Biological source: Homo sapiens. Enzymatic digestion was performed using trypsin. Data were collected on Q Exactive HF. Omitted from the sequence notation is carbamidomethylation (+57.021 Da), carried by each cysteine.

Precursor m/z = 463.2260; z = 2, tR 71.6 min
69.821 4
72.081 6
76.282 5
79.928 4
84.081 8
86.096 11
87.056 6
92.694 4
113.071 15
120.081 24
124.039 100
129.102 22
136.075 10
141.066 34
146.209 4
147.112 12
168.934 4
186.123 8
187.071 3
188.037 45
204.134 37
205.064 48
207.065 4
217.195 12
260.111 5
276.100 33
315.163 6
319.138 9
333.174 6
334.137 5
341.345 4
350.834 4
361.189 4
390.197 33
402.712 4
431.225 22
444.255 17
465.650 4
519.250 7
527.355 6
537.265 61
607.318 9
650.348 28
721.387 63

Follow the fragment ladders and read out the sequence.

Precursor (2+) at m/z 463.2260: neutral mass 924.437 Da.

Series: y; read from: C-terminus; start: water plus a proton (19.018):
y1 147.112: +128.094 = K
y2 204.134: +57.022 = G
y3 333.174: +129.040 = E
y4 390.197: +57.023 = G
y5 537.265: +147.068 = F
y6 650.348: +113.083 = L/I
y7 721.387: +71.039 = A
Final y -> MH+: 204.06 = perhaps G + M(+15.99) (order unknown)

The b ions, taken from the N-terminus, build up from a proton (1.007):
b2 205.064: +204.057 = perhaps G + M(+15.99) (order unknown)
b3 276.100: +71.036 = A

Combined: [gap 204.057]ALFGEGK. These steps give only the mass of each gap. L = Leu or Ile.

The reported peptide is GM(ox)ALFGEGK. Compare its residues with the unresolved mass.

The gap of 204.057 is GM(ox), calculated 204.057.
Its calculated mass is 924.438 Da, and the precursor gives 924.437.

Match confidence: high
Annotation: y1+ = 147.112, y2+ = 204.134, y3+ = 333.174, y4+ = 390.197, y5+ = 537.265, y6+ = 650.348, y7+ = 721.387, b2+ = 205.064, b3+ = 276.100, y1-H2O+ = 129.102, y2-H2O+ = 186.123, y3-H2O+ = 315.163, y5-H2O+ = 519.250, b2-CH4SO+ = 141.066, precursor-CH4SO++ = 431.225, internal-GE = 187.071, internal-FGE = 334.137, Imm-K-NH3 = 84.081, Imm-L/I = 86.096, Imm-F = 120.081